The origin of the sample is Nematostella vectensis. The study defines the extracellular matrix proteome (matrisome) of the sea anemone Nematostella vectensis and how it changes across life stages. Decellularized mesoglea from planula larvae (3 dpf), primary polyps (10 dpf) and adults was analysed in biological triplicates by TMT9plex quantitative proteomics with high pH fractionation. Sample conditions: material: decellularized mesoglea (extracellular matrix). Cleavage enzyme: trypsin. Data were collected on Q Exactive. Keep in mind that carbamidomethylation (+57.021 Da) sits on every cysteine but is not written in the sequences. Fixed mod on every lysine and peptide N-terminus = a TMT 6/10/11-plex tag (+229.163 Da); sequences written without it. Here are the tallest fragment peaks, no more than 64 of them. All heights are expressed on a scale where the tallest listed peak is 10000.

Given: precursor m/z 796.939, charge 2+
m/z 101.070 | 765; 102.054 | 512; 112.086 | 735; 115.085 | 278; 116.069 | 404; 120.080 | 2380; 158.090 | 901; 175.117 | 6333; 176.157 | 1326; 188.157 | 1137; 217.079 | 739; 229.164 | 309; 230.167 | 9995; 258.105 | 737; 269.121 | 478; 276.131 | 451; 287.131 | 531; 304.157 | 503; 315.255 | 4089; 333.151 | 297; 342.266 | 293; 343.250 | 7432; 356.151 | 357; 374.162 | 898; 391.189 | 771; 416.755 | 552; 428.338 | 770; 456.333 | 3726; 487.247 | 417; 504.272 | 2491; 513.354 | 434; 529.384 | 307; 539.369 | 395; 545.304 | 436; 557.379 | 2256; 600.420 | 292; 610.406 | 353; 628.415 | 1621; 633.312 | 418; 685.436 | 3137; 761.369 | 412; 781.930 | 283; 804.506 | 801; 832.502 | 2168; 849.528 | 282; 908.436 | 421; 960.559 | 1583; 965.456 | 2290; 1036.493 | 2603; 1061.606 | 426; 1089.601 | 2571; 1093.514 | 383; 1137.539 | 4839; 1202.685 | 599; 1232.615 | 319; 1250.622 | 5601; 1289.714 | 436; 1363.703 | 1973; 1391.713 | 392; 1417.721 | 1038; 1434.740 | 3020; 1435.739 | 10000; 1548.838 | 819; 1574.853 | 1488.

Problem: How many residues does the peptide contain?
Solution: Number of residues: 12.

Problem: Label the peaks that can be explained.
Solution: [(101.070, "imm(Q)"), (102.054, "imm(E)"), (112.086, "imm(R-NH3)"), (120.080, "imm(F)"), (158.090, "y1-NH3"), (175.117, "y1"), (217.079, "int(SE)"), (230.167, "tag ion"), (258.105, "int(QE)"), (276.131, "int(FQ)"), (287.131, "y2-NH3"), (304.157, "y2"), (315.255, "a1"), (333.151, "int(GFQ)"), (343.250, "b1"), (374.162, "y3-NH3"), (391.189, "y3"), (428.338, "a2"), (456.333, "b2"), (487.247, "y4-NH3"), (504.272, "y4"), (529.384, "a3"), (539.369, "b3-H2O"), (557.379, "b3"), (600.420, "a4"), (610.406, "b4-H2O"), (628.415, "b4"), (633.312, "y5"), (685.436, "b5"), (761.369, "y6"), (804.506, "a6"), (832.502, "b6"), (908.436, "y7"), (960.559, "b7"), (965.456, "y8"), (1036.493, "y9"), (1061.606, "a8"), (1089.601, "b8"), (1137.539, "y10"), (1202.685, "b9"), (1232.615, "y11-H2O"), (1250.622, "y11"), (1289.714, "b10")]

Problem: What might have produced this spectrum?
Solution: LLTAGFQELSER, 0.99

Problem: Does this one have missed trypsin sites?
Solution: No.

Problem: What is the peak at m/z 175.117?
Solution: The m/z 175.117 peak is y1, meaning the last residue (R), charge 1+.

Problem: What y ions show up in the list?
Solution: y1, y2, y3, y4, y5, y6, y7, y8, y9, y10 and y11.